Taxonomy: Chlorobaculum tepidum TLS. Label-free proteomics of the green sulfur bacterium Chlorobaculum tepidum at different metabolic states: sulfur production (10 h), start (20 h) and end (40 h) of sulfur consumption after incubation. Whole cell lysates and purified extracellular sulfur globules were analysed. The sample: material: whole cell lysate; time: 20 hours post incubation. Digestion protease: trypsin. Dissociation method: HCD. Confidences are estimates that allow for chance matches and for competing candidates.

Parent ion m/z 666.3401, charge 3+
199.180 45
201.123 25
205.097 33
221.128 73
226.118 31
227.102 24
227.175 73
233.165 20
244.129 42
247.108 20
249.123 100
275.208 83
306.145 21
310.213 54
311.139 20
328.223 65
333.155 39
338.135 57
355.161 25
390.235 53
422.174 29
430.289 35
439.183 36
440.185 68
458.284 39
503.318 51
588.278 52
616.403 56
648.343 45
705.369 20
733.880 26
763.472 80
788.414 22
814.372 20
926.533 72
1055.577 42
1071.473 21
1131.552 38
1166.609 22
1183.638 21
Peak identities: 226.118: AGP internal | 275.208: y2 | 355.161: PEQ internal | 390.235: y3 | 422.174: EYF-H2O internal | 440.185: EYF internal | 503.318: y4 | 588.278: b6 | 616.403: y5 | 705.369: y11(2+) | 733.880: y12(2+) | 763.472: y6 | 814.372: b8 | 926.533: y7 | 1055.577: y8 | 1071.473: b10 | 1166.609: y9-NH3 | 1183.638: y9
Best hit: VNT[-18.0106]YAGPEQEYFLIDKK - probable, 85% / none of these - unlikely, 15%
Monoisotopic mass: 1995.9942 Da
Mass error: +2.1 ppm
Bonds covered: 10 of 16